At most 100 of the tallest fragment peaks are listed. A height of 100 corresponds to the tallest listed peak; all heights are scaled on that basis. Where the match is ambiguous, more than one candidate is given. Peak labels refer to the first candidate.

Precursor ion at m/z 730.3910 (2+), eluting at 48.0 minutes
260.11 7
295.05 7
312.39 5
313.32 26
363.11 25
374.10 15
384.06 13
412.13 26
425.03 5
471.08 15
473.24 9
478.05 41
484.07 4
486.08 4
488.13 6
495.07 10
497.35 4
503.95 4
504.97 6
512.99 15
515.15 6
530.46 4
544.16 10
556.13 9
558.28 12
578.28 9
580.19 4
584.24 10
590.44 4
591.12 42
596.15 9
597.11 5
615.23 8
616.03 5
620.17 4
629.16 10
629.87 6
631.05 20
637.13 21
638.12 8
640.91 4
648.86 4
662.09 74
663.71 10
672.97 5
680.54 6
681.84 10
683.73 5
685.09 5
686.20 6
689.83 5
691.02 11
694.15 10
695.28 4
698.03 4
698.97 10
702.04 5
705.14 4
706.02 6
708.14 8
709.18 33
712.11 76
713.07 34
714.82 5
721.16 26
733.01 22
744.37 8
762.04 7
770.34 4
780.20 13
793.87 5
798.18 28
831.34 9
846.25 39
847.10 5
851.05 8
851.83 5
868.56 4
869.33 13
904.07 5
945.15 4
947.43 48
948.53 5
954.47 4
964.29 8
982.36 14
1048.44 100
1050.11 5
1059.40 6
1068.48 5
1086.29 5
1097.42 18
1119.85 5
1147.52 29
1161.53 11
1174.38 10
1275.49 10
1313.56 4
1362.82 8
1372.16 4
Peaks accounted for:
260.11,y2 +IK
374.10,y3 +N
473.24,y4 +V
544.16,y5 +A
744.37,y7 +LS
831.34,y8 +S
1174.38,y11 +DNN
515.15,b5
629.16,b6 +N
1313.56,b13
497.35,b5-H2O
1068.48,b11-H2O
Best match: VSVDNNSLSAVNIK
Confidence: strong, 90%
Other possibilities: PSQVTTLAALDSTR (very weak, 5%)
Different peptides fit this precursor.
Chemical formula: C61H106N18O23
Calculated mass: 1458.7678 Da
Share of listed intensity explained: 7%
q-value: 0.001
Stretches of unproven order: V1-V3, D4-N5, L8-S9

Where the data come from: The proteins had been digested by trypsin. Fragmentation was carried out by CID, with Orbitrap Fusion Lumos as the instrument. Expect fragment mass errors of up to 0.5 m/z.